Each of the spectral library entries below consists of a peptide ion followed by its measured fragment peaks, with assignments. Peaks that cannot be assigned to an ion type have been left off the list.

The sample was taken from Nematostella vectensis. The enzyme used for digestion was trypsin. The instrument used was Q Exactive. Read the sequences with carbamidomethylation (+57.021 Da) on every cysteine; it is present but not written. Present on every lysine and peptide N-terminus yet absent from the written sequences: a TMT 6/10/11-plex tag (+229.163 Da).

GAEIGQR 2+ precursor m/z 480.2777
-----
(101.071 14) (imm. Q)
(102.055 4) (imm. E)
(112.087 21) (imm. R-NH3)
(157.108 3) (y1-H2O+)
(158.092 27) (y1-NH3+)
(175.118 100) (y1+)
(230.169 49) (intact tag)
(286.149 8) (y2-NH3+)
(303.177 3) (y2+)
(330.232 15) (a2+)
(343.171 10) (y3-NH3+)
(358.227 31) (b2+)
(456.255 6) (y4-NH3+)
(459.274 17) (a3+)
(473.281 40) (y4+)
(487.269 89) (b3+)
(572.358 10) (a4+)
(582.343 2) (b4-H2O+)
(584.313 3) (y5-H2O+)
(600.353 46) (b4+)
(602.323 17) (y5+)
(639.363 2) (b5-H2O+)
(657.374 47) (b5+)
(757.438 14) (a6+)
(785.432 16) (b6+)
-----
Chance of being right: 85%

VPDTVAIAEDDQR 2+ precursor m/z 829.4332
-----
(101.072 2) (imm. Q)
(112.087 2) (imm. R-NH3)
(157.108 2) (y1-H2O+)
(175.119 15) (y1+)
(201.086 1) (internal-AE)
(213.086 4) (internal-PD)
(230.170 100) (intact tag)
(272.160 1) (internal-TVA)
(285.166 3) (y2-H2O+)
(286.150 8) (y2-NH3+)
(296.123 3) (internal-PDT-H2O)
(301.243 63) (a1+)
(303.177 96) (y2+)
(314.134 5) (internal-PDT)
(329.238 66) (b1+)
(385.207 1) (internal-AIAE)
(413.201 2) (internal-PDTV)
(418.204 13) (y3+)
(484.239 7) (internal-PDTVA)
(516.204 2) (y4-NH3+)
(533.231 6) (y4+)
(541.317 15) (b3+)
(597.324 3) (internal-PDTVAI)
(642.361 7) (b4+)
(662.274 1) (y5+)
(713.435 2) (a5+)
(716.285 1) (y6-NH3+)
(733.309 5) (y6+)
(741.433 6) (b5+)
(784.476 1) (a6+)
(812.470 12) (b6+)
(846.394 5) (y7+)
(897.561 1) (a7+)
(917.431 7) (y8+)
(925.555 6) (b7+)
(996.589 3) (b8+)
(1016.500 3) (y9+)
(1117.546 22) (y10+)
(1125.634 2) (b9+)
(1215.547 1) (y11-NH3+)
(1232.572 3) (y11+)
(1240.658 4) (b10+)
(1311.621 2) (y12-H2O+)
(1329.624 67) (y12+)
(1355.687 8) (b11+)
-----
Chance of being right: 99%

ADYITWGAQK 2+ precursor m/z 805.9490
-----
(101.071 3) (imm. Q)
(136.075 8) (imm. Y)
(159.091 4) (imm. W)
(230.169 100) (intact tag)
(273.211 11) (a1+)
(288.132 2) (internal-TW)
(301.206 15) (b1+)
(359.248 2) (y1-NH3+)
(376.274 34) (y1+)
(416.233 69) (b2+)
(486.323 1) (y2-H2O+)
(487.305 4) (y2-NH3+)
(504.333 18) (y2+)
(551.301 12) (a3+)
(575.372 16) (y3+)
(579.295 45) (b3+)
(632.390 39) (y4+)
(664.384 11) (a4+)
(692.379 28) (b4+)
(765.433 3) (a5+)
(775.416 10) (b5-H2O+)
(793.426 24) (b5+)
(801.444 2) (y5-NH3+)
(818.469 27) (y5+)
(902.489 2) (y6-NH3+)
(919.515 40) (y6+)
(951.512 6) (a6+)
(961.496 5) (b6-H2O+)
(979.504 7) (b6+)
(1032.600 8) (y7+)
(1036.525 10) (b7+)
(1079.569 2) (a8+)
(1107.562 11) (b8+)
(1195.663 18) (y8+)
(1235.618 6) (b9+)
(1310.690 7) (y9+)
-----
Chance of being right: 99%

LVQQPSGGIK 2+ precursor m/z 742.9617
-----
(228.133 3) (internal-GGI)
(230.169 100) (intact tag)
(315.258 19) (a1+)
(343.253 46) (b1+)
(376.274 27) (y1+)
(412.218 2) (internal-PSGGI)
(414.326 6) (a2+)
(442.321 28) (b2+)
(489.357 4) (y2+)
(542.383 4) (a3+)
(546.379 4) (y3+)
(570.379 24) (b3+)
(603.400 8) (y4+)
(670.444 9) (a4+)
(690.432 6) (y5+)
(698.436 24) (b4+)
(734.454 3) (prec-NH3++)
(769.474 2) (y6-H2O+)
(787.484 46) (y6+)
(897.530 4) (y7-H2O+)
(898.522 7) (y7-NH3+)
(915.543 3) (y7+)
(939.537 3) (b7+)
(996.561 2) (b8+)
(1026.579 4) (y8-NH3+)
(1043.600 5) (y8+)
(1109.646 2) (b9+)
(1142.671 5) (y9+)
-----
Chance of being right: 99%

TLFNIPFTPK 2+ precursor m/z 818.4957
-----
(120.080 3) (imm. F)
(200.138 2) (internal-NI-CO)
(217.133 2) (internal-PF-CO)
(228.133 1) (internal-NI)
(230.169 52) (intact tag)
(245.127 4) (internal-PF)
(261.158 1) (internal-LF)
(262.117 3) (internal-FN)
(303.221 8) (a1+)
(328.164 2) (internal-PFT-H2O)
(331.216 31) (b1+)
(346.174 5) (internal-PFT)
(375.200 4) (internal-LFN)
(376.273 14) (y1+)
(416.305 8) (a2+)
(426.290 3) (b2-H2O+)
(444.299 29) (b2+)
(473.326 100) (y2+)
(556.362 4) (y3-H2O+)
(563.372 7) (a3+)
(574.373 18) (y3+)
(591.367 26) (b3+)
(677.414 12) (a4+)
(687.397 2) (b4-H2O+)
(704.409 2) (y4-NH3+)
(705.409 92) (b4+)
(721.440 5) (y4+)
(915.547 2) (b6+)
(931.575 6) (y6+)
(1034.617 2) (a7+)
(1045.618 4) (y7+)
(1062.614 5) (b7+)
(1135.667 2) (a8+)
(1145.648 1) (b8-H2O+)
(1163.659 6) (b8+)
(1192.687 4) (y8+)
(1305.771 2) (y9+)
-----
Chance of being right: 98%